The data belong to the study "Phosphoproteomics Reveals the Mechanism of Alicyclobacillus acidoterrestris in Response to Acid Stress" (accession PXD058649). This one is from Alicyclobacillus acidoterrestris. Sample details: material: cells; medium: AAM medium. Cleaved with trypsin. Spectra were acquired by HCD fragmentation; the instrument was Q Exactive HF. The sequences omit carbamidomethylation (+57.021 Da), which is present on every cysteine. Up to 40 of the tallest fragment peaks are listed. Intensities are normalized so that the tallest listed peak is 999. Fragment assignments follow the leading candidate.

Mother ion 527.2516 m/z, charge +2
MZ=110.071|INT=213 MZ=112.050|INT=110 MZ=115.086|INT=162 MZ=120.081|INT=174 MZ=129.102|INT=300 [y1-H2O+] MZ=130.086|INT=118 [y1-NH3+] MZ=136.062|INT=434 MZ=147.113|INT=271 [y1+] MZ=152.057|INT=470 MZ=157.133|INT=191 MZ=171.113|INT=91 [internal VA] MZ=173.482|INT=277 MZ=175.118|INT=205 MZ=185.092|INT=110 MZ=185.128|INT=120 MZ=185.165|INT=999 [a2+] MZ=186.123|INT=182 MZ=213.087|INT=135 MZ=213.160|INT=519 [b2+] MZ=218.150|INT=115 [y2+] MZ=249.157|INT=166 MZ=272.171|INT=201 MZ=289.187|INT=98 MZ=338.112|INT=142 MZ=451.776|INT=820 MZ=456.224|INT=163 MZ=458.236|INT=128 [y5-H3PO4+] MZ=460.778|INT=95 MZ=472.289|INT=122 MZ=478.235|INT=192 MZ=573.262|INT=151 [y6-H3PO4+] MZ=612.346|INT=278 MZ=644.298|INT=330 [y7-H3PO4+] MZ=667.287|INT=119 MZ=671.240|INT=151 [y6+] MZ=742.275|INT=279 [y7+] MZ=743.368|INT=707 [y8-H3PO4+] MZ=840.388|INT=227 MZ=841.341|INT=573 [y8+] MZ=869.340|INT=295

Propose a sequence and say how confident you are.
1. LVVADNS(ph)GAK 99%